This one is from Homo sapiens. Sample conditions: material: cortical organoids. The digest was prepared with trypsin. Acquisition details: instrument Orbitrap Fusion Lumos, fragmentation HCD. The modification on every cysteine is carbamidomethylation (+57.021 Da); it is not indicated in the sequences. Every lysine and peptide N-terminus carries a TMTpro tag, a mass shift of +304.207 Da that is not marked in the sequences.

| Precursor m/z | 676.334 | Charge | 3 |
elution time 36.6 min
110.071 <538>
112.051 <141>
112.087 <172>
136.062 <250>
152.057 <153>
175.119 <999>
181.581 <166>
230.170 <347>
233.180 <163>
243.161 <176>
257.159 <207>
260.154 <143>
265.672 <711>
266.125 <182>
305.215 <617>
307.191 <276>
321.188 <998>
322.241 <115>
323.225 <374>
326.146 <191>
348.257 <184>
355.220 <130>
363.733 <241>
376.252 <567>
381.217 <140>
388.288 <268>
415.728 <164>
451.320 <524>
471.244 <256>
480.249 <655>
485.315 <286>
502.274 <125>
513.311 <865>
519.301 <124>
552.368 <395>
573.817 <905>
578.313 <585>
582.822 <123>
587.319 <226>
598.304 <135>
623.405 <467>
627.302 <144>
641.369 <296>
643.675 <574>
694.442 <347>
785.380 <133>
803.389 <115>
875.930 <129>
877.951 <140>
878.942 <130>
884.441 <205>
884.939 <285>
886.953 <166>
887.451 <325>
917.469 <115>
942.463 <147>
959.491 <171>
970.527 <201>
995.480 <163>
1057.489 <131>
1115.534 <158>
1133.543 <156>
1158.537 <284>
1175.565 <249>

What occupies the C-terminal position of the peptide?
Arginine, R.

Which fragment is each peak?
110.071 Imm-H
112.087 Imm-R-NH3
175.119 y1
257.159 b2²⁺
260.154 y4²⁺
266.125 internal-HQ
305.215 intact tag
321.188 b3²⁺
348.257 a1
376.252 b1
381.217 y6²⁺
415.728 y7-H3PO4²⁺
480.249 y8-H3PO4²⁺
485.315 a2
502.274 y4-NH3
513.311 b2
519.301 y4
641.369 b3
643.675 precursor-H3PO4³⁺
877.951 b13-H3PO4²⁺
959.491 y8-H3PO4
970.527 b6
1175.565 y10-H3PO4

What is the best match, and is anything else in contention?
AHQITDES[+79.9663]LESTRR [99%]

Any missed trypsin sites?
1; cleavage was missed after R13.

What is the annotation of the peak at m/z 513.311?
The ion observed at m/z 513.311 is b2. It represents the first 2 residues (AH), charge 1+.